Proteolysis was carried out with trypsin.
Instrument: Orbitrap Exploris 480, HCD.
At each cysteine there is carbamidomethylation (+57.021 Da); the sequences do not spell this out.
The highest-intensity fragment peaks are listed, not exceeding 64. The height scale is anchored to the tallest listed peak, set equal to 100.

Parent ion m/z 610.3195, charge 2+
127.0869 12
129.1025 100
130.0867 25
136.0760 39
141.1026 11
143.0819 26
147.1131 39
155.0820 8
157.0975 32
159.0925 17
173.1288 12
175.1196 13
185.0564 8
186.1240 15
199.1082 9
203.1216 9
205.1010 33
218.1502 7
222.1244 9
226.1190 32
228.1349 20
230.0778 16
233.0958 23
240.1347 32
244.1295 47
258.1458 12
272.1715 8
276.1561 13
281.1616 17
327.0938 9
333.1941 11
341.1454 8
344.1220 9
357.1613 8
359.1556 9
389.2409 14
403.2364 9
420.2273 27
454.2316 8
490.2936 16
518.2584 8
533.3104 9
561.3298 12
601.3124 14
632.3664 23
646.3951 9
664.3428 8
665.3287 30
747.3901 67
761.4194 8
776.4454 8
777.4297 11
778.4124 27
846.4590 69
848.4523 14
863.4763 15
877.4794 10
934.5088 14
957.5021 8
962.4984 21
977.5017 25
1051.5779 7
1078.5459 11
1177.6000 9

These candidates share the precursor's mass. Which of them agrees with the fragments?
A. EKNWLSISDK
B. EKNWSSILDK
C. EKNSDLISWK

Answer: C

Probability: 99%
Annotated peaks: 129.10 = y1-H2O+; 130.09 = y1-NH3+; 147.11 = y1+; 159.09 = W immonium; 240.13 = b2-H2O+; 258.15 = b2+; 333.19 = y2+; 420.23 = y3+; 533.31 = y4+; 601.31 = parent-H2O++; 646.40 = y5+; 761.42 = y6+; 848.45 = y7+; 962.50 = y8+